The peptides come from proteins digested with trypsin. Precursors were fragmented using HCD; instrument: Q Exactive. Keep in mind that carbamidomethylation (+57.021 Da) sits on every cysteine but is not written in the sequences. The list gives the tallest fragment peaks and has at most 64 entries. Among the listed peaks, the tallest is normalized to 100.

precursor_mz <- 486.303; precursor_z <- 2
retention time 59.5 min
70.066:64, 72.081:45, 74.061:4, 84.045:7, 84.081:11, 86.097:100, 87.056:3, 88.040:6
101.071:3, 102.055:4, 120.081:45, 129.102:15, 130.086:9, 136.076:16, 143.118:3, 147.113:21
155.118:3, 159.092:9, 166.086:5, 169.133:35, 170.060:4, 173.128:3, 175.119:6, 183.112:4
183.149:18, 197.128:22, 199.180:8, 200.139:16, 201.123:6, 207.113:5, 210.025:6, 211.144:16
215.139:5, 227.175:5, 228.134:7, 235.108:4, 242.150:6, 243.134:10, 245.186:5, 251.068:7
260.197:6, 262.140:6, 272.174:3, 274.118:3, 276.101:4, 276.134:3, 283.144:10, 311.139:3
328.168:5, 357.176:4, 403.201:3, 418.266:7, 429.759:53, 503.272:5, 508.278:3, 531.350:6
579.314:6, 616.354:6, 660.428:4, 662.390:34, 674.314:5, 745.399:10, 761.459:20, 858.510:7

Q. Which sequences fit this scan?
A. LPVMISAIK (very strong)

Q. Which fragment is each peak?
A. 147.113 = y1, 260.197 = y2, 418.266 = y4, 531.350 = y5, 662.390 = y6, 761.459 = y7, 858.510 = y8, 429.759 = y8++, 211.144 = b2, 129.102 = y1-H2O, 130.086 = y1-NH3, 201.123 = y4-NH3++, 183.149 = a2, 169.133 = internal PV-CO, 197.128 = internal PV, 328.168 = internal PVM, 403.201 = internal MISA, 70.066 = imm P, 72.081 = imm V, 84.081 = imm K-NH3, 86.097 = imm L/I

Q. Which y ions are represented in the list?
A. y1, y2, y4, y5, y6, y7 and y8.

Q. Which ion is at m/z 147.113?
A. m/z 147.113 = y1; the last residue (K), charge 1+.

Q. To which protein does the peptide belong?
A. Glucosylceramidase (PLOB_00001034, A0ABN8N6A8), residues 209 to 217.